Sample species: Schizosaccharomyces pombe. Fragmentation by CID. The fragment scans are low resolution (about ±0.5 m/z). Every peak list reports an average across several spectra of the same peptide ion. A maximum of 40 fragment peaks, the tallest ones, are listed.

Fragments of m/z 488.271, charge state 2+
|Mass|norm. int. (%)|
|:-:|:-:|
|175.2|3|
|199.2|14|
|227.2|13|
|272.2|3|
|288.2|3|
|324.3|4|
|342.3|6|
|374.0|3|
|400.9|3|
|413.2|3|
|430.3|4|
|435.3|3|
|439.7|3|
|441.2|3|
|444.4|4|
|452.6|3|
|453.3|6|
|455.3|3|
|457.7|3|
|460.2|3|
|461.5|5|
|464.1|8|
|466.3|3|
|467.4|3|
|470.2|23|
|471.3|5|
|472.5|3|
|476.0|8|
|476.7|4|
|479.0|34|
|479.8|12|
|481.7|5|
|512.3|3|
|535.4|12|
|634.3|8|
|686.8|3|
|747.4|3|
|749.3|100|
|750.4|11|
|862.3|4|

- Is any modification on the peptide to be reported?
  Negative.

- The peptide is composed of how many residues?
  9 residues in total.

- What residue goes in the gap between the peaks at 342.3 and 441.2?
  That is a gap of 98.9, so it matches valine (V) (residue mass 99.1).

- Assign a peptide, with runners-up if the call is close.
  IIDVASTEK - high, 99%

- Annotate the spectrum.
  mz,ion
464.1,y4
535.4,y5
634.3,y6
749.3,y7
862.3,y8
227.2,b2
342.3,b3
441.2,b4
512.3,b5
324.3,b3-H2O
199.2,a2
413.2,a4
479.0,precursor-H2O++
750.4,y7 13C

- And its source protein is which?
  Pumilio domain-containing protein C56F2.08c (SPBC56F2.08c, O60059), residues 248 to 256.

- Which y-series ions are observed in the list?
  y4, y5, y6, y7 and y8.